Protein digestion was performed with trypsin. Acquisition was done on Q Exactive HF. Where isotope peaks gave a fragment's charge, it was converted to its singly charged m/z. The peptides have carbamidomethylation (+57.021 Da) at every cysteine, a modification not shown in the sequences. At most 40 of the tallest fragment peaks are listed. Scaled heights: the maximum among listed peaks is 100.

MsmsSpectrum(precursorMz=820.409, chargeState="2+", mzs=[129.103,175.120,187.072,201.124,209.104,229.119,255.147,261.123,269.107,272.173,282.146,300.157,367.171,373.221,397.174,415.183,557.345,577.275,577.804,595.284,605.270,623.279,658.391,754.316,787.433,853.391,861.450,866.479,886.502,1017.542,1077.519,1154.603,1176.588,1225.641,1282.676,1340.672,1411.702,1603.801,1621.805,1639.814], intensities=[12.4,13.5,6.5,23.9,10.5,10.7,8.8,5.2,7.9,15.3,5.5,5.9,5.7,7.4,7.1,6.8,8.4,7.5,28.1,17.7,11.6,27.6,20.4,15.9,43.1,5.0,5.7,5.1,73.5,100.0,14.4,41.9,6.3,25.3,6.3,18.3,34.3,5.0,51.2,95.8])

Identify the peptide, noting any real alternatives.
EVADAHMVETALTPR
Match probability: 0.99

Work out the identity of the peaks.
- y1, 175.120
- internal-AD, 187.072
- a2, 201.124
- internal-AH, 209.104
- b2, 229.119
- y2-NH3, 255.147
- internal-HM, 269.107
- y2, 272.173
- b3-H2O, 282.146
- b3, 300.157
- y3, 373.221
- b4-H2O, 397.174
- b4, 415.183
- y5, 557.345
- y10 2+, 577.804
- a6, 595.284
- b6-H2O, 605.270
- b6, 623.279
- y6, 658.391
- b7, 754.316
- y7, 787.433
- b8, 853.391
- y8, 886.502
- y9, 1017.542
- y10, 1154.603
- y11, 1225.641
- y12, 1340.672
- y13, 1411.702
- p, 1639.814

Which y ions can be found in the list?
y1, y2, y3, y5, y6, y7, y8, y9, y10, y11, y12 and y13.

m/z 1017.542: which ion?
The identity of the m/z 1017.542 peak is y9: the last 9 residues (MVETALTPR), charge 1+.

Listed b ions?
b2, b3, b4, b6, b7 and b8.